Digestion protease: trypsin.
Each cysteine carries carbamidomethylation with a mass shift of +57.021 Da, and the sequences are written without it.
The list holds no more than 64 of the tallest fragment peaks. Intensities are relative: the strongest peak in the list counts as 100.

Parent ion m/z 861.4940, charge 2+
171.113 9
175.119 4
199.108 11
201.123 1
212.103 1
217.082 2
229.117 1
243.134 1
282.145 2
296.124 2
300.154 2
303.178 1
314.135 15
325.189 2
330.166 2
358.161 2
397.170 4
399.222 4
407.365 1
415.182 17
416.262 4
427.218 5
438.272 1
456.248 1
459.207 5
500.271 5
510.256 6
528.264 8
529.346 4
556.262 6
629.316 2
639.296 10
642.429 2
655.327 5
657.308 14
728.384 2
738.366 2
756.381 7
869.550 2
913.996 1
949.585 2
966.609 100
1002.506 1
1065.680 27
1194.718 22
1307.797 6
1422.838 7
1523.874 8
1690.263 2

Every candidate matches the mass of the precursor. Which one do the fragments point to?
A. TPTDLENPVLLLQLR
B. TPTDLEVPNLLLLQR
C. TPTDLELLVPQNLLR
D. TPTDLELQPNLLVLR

Candidate B: TPTDLEVPNLLLLQR. Matches among the b and y ions: 14 for A, 18 for B, 11 for C and 11 for D.

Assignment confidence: 0.99
Interpreted peaks:
966.609	y8
1065.680	y9
1194.718	y10
415.182	b4
314.135	internal PTD
657.308	b6
199.108	b2
639.296	b6-H2O
171.113	a2
1523.874	y13
528.264	b5
1422.838	y12
756.381	b7
556.262	internal PTDLE
1307.797	y11
510.256	b5-H2O
500.271	a5
427.218	internal PTDL
655.327	internal PTDLEV
459.207	internal TDLE
175.119	y1
529.346	y4
416.262	y3
397.170	b4-H2O
642.429	y5
629.316	a6
728.384	a7
869.550	y7
949.585	y8-NH3
300.154	b3
330.166	internal TDL
325.189	internal PNL
358.161	internal DLE
217.082	internal TD
282.145	b3-H2O
296.124	internal PTD-H2O
738.366	b7-H2O
212.103	internal PN
438.272	internal PNLL
303.178	y2
229.117	internal DL
201.123	internal DL-CO
243.134	internal LE